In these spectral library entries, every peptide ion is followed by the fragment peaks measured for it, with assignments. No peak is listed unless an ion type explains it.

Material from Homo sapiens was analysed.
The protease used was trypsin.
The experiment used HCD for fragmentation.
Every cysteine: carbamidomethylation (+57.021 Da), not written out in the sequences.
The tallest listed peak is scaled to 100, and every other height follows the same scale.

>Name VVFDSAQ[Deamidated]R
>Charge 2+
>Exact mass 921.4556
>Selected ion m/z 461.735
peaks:
158.093 = 1 = y1-NH3
171.149 = 41 = a2
175.119 = 14 = y1
199.144 = 15 = b2
235.107 = 1 = int. FD-CO
263.102 = 3 = int. FD
287.135 = 2 = y2-NH3
304.161 = 2 = y2
358.173 = 1 = y3-NH3
445.206 = 1 = y4-NH3
559.245 = 1 = y5-H2O
577.257 = 23 = y5
706.317 = 2 = y6-H2O
724.324 = 100 = y6
823.393 = 13 = y7
Confidence: 99%

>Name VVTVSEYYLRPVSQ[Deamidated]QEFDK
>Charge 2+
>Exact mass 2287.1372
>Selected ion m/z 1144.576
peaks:
129.102 = 17 = y1-H2O
130.086 = 15 = y1-NH3
147.113 = 31 = y1
171.149 = 31 = a2
173.128 = 8 = int. VT-CO
199.144 = 36 = b2
201.123 = 9 = int. VT
262.140 = 45 = y2
282.181 = 43 = b3-H2O
300.191 = 45 = b3
381.250 = 26 = b4-H2O
399.259 = 10 = b4
409.207 = 57 = y3
520.238 = 8 = y4-H2O
538.250 = 27 = y4
597.327 = 13 = b6-H2O
649.284 = 9 = y5-NH3
666.309 = 18 = y5
670.302 = 9 = int. PVSQ[Deamidated]QE
760.384 = 9 = b7-H2O
778.390 = 7 = b7
795.353 = 12 = y6
837.409 = 13 = y13++
882.383 = 34 = y7
923.452 = 8 = b8-H2O
945.449 = 24 = y15++
994.983 = 21 = y16++
1036.530 = 10 = b9-H2O
1036.998 = 8 = y17-NH3++
1045.509 = 63 = y17++
1078.505 = 77 = y9
1095.047 = 10 = y18++
1135.567 = 34 = precursor-H2O++
1210.646 = 100 = b10
1234.609 = 36 = y10
1347.687 = 25 = y11
1406.771 = 30 = b12
1510.750 = 31 = y12
1622.830 = 18 = b14
1656.773 = 7 = y13-NH3
1673.811 = 35 = y13
1750.889 = 17 = b15
1879.944 = 27 = b16
1889.894 = 38 = y15
1988.958 = 8 = y16
2027.016 = 15 = b17
2090.004 = 7 = y17
2142.042 = 19 = b18
Confidence: 99%

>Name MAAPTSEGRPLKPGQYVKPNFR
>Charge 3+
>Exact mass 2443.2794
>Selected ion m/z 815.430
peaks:
175.089 = 18 = a2
175.119 = 3 = y1
203.085 = 30 = b2
274.120 = 22 = b3
283.139 = 7 = int. PGQ
533.277 = 8 = y4
594.805 = 5 = y10-NH3++
603.324 = 43 = y10++
661.376 = 8 = y5
724.393 = 100 = y19+++
748.069 = 36 = y20+++
760.447 = 6 = y6
771.748 = 15 = y21+++
809.764 = 7 = precursor-NH3+++
923.499 = 4 = y7
987.040 = 16 = y17++
1037.562 = 17 = y18++
1086.088 = 57 = y19++
1086.592 = 89 = y19++ 13C
1121.610 = 18 = y20++
1157.135 = 5 = y21++
1205.647 = 7 = y10
1239.651 = 20 = b12
Confidence: 90%